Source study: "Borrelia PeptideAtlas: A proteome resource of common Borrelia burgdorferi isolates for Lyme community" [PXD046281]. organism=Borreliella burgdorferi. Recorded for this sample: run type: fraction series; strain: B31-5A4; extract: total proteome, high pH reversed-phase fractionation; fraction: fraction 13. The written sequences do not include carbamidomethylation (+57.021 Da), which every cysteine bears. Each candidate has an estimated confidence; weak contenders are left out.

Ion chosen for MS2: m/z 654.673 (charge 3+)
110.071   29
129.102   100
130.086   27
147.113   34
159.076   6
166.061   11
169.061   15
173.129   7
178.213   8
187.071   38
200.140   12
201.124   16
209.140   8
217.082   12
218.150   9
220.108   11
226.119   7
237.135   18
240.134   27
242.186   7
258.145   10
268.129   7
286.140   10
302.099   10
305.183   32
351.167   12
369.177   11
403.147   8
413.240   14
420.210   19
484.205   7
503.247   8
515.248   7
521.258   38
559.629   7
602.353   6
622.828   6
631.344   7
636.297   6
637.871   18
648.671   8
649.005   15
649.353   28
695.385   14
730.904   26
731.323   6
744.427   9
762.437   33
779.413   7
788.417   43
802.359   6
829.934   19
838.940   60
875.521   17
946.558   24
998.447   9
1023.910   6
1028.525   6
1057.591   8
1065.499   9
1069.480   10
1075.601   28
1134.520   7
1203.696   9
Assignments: y1 +K = 147.113 | y3 +GT = 305.183 | y4 +N[Deamidated] = 420.210 | y5 +T = 521.258 | y6 +K = 649.353 | y7 +L = 762.437 | y8 +I = 875.521 | y9 +A = 946.558 | y10 +E = 1075.601 | y11 +K = 1203.696 | y11(2+) = 602.353 | y12(2+) +A = 637.871 | y13(2+) +D = 695.385 | y14(2+) +A = 730.904 | y15(2+) +D = 788.417 | y16(2+) +T = 838.940 | y16(3+) = 559.629 | b2 +EG = 187.071 | b3 +V = 286.140 | y1-H2O = 129.102 | y1-NH3 = 130.086 | y5-H2O = 503.247 | y6-H2O = 631.344 | y7-H2O = 744.427 | y10-H2O = 1057.591 | y15-H2O(2+) = 779.413 | y16-H2O(2+) = 829.934 | b2-H2O = 169.061 | b3-H2O = 268.129 | b4-H2O = 369.177 | b5-H2O = 484.205 | b10-H2O = 998.447 | b11-H2O = 1069.480 | a2 = 159.076 | a3 = 258.145 | parent-H2O(3+) = 648.671 | internal VT-CO = 173.129 | internal AK = 200.140 | internal VT = 201.124 | internal TD = 217.082 | internal LK = 242.186 | internal DAD = 302.099 | internal TDAD = 403.147 | parent-H2O(3+)+i = 649.005
Top hit: EGVTDADAKEAILKTN[Deamidated]GTK [very strong, 99%]
Modifications: deamidation on N16
Formula: C82H140N22O33
Calculated monoisotopic mass: 1960.9953 Da
Matched intensity: 80%
Bond coverage: 16 of 18
Precursor neutral mass: 1960.997 Da
Order taken from the database: E1-G2, G17-T18